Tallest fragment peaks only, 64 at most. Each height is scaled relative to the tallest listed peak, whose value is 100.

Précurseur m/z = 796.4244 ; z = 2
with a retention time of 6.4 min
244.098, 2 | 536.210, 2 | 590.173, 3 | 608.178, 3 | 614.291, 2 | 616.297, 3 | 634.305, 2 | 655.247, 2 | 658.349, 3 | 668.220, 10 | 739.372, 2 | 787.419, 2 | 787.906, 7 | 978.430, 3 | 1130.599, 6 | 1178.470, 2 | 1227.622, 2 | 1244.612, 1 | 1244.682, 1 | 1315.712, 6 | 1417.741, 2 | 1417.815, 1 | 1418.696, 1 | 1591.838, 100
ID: YLANEEEKKQALR, 90%
Modifications: none
Calculated mass: 1590.8366 Da
Explained intensity: 17%
Bonds covered: 4 of 12
Neutral mass: 1590.834 Da
Stretches of unproven order: Y1-L2, E5-L12
Fragment ions:
m/z 658.349: y(11)++
m/z 787.419: parent-H2O++
m/z 787.906: parent-NH3++
m/z 1130.599: y(9)
m/z 1227.622: y(10)-NH3
m/z 1244.682: y(10)
m/z 1315.712: y(11)
m/z 1417.741: b(12)

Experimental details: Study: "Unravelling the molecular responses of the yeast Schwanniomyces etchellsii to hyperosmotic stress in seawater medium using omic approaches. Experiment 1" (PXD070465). The sample: organism: Schwanniomyces etchellsii; strain: CECT 11406; material: yeast cells. Digestion: trypsin. MS instrument: TripleTOF 6600+.